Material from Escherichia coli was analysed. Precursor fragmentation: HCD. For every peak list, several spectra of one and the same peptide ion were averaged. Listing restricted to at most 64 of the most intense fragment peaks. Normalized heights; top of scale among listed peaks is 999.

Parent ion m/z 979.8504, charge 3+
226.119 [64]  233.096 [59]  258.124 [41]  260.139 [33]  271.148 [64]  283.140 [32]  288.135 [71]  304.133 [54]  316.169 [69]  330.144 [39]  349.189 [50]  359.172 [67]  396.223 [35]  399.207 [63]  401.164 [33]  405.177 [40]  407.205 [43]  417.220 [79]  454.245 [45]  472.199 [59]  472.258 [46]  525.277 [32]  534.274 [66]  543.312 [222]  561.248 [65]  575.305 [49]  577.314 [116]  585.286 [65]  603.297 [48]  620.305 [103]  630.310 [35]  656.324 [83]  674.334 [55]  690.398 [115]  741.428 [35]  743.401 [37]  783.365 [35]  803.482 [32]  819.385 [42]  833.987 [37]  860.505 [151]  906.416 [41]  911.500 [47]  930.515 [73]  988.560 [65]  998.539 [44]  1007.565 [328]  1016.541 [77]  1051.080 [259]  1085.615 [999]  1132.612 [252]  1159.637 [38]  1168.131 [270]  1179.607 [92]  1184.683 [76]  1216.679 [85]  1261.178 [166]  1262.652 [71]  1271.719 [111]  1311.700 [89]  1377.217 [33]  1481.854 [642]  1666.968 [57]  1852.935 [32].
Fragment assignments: 226.119 [internal PQ]; 233.096 [internal MT]; 258.124 [internal WA]; 260.139 [internal TW-CO]; 283.140 [internal PQG]; 288.135 [internal TW]; 304.133 [internal AMT]; 316.169 [b3]; 349.189 [internal YGK]; 359.172 [internal TWA]; 396.223 [internal PQGI]; 399.207 [b4-H2O]; 405.177 [internal PSYG]; 407.205 [y3]; 417.220 [b4]; 543.312 [y10++]; 575.305 [a5]; 577.314 [y5]; 585.286 [b5-H2O]; 603.297 [b5]; 656.324 [b6-H2O]; 674.334 [b6]; 690.398 [y6]; 741.428 [y14++]; 803.482 [y7]; 819.385 [b7-H2O]; 833.987 [y16++]; 860.505 [y8]; 906.416 [b8-H2O]; 988.560 [y9]; 1007.565 [y19++]; 1051.080 [y20++]; 1085.615 [y10]; 1132.612 [y21++]; 1168.131 [y22++]; 1184.683 [y11]; 1261.178 [y23++]; 1271.719 [y12]; 1311.700 [y24++]; 1377.217 [y25++]; 1481.854 [y14]; 1666.968 [y16]; 1852.935 [b17]
Best candidate: IAMTWAYSPSYGKPLSVPQGIIGLMTR 99%
PTMs: none; Calculated mass: 2936.5292 Da; Backbone bonds with an ion: 18 of 26; Protein match: Putative carbamoyltransferase YgeW (ygeW, Q46803); Protein positions: 191-217; Order taken from the database: I1-A2, P9-Y11, G12-K13, P14-L15, G23-L24, M25-R27